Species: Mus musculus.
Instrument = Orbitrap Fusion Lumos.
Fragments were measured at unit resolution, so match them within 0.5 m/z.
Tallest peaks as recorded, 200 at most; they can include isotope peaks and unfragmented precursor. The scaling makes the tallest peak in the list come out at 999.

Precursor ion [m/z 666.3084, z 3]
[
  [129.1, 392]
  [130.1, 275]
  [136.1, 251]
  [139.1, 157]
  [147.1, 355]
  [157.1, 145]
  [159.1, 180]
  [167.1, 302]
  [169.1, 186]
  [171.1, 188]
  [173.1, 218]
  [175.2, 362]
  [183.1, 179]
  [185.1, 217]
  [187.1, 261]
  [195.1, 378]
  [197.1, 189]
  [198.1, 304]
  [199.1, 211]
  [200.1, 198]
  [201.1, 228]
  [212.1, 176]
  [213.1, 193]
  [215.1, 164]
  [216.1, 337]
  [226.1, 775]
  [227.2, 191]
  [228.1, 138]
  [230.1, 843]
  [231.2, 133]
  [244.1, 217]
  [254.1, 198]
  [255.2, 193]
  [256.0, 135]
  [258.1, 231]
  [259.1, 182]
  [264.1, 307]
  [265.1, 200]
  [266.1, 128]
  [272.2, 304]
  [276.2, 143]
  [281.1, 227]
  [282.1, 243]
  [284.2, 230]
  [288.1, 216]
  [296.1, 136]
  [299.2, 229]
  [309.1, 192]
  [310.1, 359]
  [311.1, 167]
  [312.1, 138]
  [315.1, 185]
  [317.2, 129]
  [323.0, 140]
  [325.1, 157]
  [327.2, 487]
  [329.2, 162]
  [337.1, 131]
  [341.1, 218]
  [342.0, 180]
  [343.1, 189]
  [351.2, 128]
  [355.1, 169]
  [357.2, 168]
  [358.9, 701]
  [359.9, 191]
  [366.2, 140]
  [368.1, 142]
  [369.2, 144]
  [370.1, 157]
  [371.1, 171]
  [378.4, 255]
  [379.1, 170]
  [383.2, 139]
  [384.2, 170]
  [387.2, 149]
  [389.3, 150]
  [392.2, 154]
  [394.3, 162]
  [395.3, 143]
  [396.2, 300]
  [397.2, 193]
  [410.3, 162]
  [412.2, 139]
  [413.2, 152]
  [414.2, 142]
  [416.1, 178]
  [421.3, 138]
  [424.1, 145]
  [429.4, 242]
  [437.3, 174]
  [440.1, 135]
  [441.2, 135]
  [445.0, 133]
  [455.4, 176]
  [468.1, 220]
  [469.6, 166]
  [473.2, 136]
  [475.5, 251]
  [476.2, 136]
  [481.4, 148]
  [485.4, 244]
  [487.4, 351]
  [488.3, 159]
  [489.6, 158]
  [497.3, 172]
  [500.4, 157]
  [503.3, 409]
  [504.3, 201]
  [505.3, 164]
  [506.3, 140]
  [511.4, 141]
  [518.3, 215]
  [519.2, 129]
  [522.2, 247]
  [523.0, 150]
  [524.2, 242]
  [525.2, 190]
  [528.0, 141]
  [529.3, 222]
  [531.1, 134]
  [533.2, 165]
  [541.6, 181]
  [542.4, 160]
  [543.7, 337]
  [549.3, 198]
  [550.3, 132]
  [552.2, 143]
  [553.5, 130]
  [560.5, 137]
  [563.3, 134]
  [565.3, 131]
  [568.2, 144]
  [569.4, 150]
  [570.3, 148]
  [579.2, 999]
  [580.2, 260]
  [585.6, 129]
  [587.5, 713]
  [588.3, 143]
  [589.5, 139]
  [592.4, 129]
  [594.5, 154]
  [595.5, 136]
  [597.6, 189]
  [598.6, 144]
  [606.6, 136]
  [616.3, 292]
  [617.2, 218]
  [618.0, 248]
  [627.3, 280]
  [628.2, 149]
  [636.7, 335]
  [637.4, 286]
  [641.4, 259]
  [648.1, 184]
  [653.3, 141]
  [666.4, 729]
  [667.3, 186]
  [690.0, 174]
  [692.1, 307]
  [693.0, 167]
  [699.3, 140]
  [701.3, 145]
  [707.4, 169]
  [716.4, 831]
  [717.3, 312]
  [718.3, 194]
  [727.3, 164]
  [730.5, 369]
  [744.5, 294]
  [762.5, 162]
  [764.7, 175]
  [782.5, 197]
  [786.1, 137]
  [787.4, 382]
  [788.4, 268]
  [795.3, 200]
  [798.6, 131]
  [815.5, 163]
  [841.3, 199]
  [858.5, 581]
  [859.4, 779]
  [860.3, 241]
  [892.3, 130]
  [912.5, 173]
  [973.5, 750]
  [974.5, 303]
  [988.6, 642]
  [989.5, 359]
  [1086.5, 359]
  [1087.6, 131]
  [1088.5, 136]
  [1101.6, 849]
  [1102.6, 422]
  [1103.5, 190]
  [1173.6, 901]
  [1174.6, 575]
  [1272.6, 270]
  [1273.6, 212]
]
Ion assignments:
175.2: y1 +R
272.2: y2 +P
522.2: y4 +YS
579.2: y5 +G
716.4: y6 +H
358.9: y6++
787.4: y7 +A
858.5: y8 +A
973.5: y9 +D
487.4: y9++
1086.5: y10 +I
543.7: y10++
1173.6: y11 +S
587.5: y11++
1272.6: y12 +V
636.7: y12++
201.1: b2 +IS
329.2: b3 +Q
641.4: b12++
157.1: y1-H2O
183.1: b2-H2O
627.3: b6-H3PO4
592.4: b12-H3PO4++
173.1: a2
136.1: Imm-Y
628.2: b6-H3PO4 isotope
717.3: y6 isotope
974.5: y9 isotope
1087.6: y10 isotope
1174.6: y11 isotope
1273.6: y12 isotope
Peptide matches:
- ISQTS[Phospho]QVSIDAAHGYSPR | 35%
- ISQT[Phospho]SQVSIDAAHGYSPR | 35%
- IS[Phospho]QTSQVSIDAAHGYSPR | 30%
The site of the modification is ambiguous.
From protein: Ryanodine receptor 2 (Ryr2, E9Q401)
Organism: Mus musculus